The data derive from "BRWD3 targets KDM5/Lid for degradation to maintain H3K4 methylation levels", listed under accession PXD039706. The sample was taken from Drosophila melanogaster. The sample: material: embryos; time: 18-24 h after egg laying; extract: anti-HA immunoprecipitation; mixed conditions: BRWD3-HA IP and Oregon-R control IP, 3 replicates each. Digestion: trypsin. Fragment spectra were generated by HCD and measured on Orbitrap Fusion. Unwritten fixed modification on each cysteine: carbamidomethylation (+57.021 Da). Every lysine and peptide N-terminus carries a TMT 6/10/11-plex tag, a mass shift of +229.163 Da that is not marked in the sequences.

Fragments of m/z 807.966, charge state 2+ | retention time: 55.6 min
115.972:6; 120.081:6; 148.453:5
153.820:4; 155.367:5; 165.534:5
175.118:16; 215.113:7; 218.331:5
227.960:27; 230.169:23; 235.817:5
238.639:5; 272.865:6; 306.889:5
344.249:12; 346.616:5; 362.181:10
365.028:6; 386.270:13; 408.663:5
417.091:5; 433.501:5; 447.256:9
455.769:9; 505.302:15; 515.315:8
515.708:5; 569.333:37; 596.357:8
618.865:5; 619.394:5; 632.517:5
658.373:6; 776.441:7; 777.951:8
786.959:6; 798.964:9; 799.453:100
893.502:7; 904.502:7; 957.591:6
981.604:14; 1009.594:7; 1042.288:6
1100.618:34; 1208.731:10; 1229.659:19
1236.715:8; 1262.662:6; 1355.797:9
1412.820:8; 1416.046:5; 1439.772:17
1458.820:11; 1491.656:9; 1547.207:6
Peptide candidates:
  REPVQAVQVFGR [0.99]
Mods: only the fixed ones
Chemical formula: C69[13C]4H120N21[15N]O19
Calculated mass: 1613.9205 Da
Explained intensity: 61%
Cleavages seen: 9 of 11
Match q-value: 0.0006
Precursor neutral mass: 1613.917 Da
Peak annotations: 120.081 [imm. F], 175.118 [y1], 215.113 [y2-NH3], 230.169 [intact tag], 362.181 [y3-NH3], 386.270 [b1], 447.256 [b6-NH3^2], 455.769 [b6^2], 505.302 [b7^2], 515.315 [b2], 569.333 [b8^2], 618.865 [b9^2], 776.441 [y7], 798.964 [precursor-H2O^2], 799.453 [precursor-NH3^2], 893.502 [b6-NH3], 904.502 [y8], 981.604 [a7], 1009.594 [b7], 1100.618 [y10], 1208.731 [a9], 1229.659 [y11], 1236.715 [b9]